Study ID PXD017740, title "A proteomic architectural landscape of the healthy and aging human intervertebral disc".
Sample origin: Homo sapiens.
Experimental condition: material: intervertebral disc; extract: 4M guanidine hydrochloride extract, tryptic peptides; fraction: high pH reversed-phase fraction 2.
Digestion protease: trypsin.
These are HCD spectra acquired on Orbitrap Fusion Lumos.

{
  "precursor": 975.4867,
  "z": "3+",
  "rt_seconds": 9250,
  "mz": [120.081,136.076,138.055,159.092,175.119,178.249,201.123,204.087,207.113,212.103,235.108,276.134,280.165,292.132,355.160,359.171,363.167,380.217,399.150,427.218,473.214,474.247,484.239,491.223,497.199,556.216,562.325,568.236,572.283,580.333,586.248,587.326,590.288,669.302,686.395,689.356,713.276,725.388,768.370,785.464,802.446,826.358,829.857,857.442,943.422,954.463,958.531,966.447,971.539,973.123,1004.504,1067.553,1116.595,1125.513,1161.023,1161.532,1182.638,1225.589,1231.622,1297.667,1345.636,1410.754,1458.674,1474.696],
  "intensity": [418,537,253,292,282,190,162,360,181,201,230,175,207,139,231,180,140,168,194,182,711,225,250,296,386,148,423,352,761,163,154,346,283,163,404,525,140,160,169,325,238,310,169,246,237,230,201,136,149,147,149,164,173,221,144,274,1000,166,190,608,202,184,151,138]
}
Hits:
1. (+43.01)-AFQTVVLDPEGDAQIDPNWVVLNQGR (confidence 80%)
2. none of these (confidence 20%)
Identified fragments: 1182.638 = y10, 572.283 = b5-H2O, 473.214 = b4-H2O, 1297.667 = y11, 689.356 = b6, 120.081 = imm(F), 686.395 = y6, 587.326 = y5, 785.464 = y7, 491.223 = b4, 159.092 = imm(W), 590.288 = b5, 175.119 = y1, 802.446 = b7, 474.247 = y4, 212.103 = internal-PN, 399.150 = internal-DPEG, 1410.754 = y12, 276.134 = internal-FQ, 201.123 = internal-TV, 971.539 = y8, 1004.504 = y18 2+